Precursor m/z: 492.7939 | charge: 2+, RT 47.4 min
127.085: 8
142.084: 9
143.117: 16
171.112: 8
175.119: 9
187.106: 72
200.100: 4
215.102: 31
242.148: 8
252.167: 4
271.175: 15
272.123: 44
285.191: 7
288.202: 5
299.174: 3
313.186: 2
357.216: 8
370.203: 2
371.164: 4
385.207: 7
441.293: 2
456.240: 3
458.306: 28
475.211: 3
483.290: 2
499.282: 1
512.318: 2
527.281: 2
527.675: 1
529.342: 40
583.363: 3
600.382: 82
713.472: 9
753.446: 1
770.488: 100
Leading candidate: DVGLAAGILR (0.90) / DVGLAAGLLR (0.10)
Mass alone cannot separate the I and L versions.
Chemical formula: C43H77N13O13; Intensity explained: 88%
Identified fragments (first sequence): 175.119 (y1), 288.202 (y2), 458.306 (y4), 529.342 (y5), 600.382 (y6), 713.472 (y7), 770.488 (y8), 215.102 (b2), 272.123 (b3), 385.207 (b4), 456.240 (b5), 527.281 (b6), 271.175 (y2-17), 512.318 (y5-17), 187.106 (a2), 143.117 (int GL-28), 171.112 (int GL), 242.148 (int GLA), 313.186 (int GLAA)

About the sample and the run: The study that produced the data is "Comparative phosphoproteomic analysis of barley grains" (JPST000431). Conditions of this sample: organism: Hordeum vulgare; material: seed embryo; extract: phosphopeptide enrichment (HAMMOC). Digestion of the proteins employed trypsin. Instrument | TripleTOF 5600.